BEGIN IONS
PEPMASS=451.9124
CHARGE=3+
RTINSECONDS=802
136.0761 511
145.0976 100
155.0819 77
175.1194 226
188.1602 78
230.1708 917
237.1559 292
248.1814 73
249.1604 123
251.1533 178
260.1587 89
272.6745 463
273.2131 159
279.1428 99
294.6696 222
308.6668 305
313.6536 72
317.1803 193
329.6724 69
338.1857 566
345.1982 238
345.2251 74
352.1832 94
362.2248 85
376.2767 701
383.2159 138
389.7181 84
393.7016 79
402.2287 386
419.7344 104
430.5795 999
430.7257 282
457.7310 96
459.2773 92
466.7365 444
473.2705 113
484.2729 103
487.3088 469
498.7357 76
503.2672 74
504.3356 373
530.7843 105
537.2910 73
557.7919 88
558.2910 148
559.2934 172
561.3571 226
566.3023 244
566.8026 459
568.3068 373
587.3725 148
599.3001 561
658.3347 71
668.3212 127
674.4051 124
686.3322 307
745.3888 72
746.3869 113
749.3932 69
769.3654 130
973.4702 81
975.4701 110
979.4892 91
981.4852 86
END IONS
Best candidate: (tmt)-DRDSM(ox)QK(tmt)
Estimated probability: 0.99
Runners-up: none in contention
Mods: a TMT 6/10/11-plex tag on the N-terminus, oxidation on M5 and a TMT 6/10/11-plex tag on K7 | Elemental formula: C49[13C]8H98N14[15N]2O19S | Precursor error: +2.2 ppm | Explained intensity: 40% | Cleavages seen: 6 of 6 | Precursor neutral mass: 1352.715 Da
Peak labels: 230.1708 -> cleaved tag, 251.1533 -> b(2) 2+, 308.6668 -> b(3) 2+, 345.1982 -> b(1), 352.1832 -> b(4) 2+, 376.2767 -> y(1), 430.5795 -> p-CH4SO 3+, 484.2729 -> b(2)-NH3, 487.3088 -> y(2)-NH3, 504.3356 -> y(2), 587.3725 -> y(3)-CH4SO, 599.3001 -> b(3)-NH3, 674.4051 -> y(4)-CH4SO, 686.3322 -> b(4)-NH3

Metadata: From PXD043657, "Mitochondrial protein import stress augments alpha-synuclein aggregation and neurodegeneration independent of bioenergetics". The biological material was derived from Mus musculus. Sample conditions: material: spinal cord, Triton X-100 insoluble fraction; extract: 0.5% Triton X-100 insoluble fraction. Protease: trypsin. These spectra were measured on Orbitrap Fusion Lumos.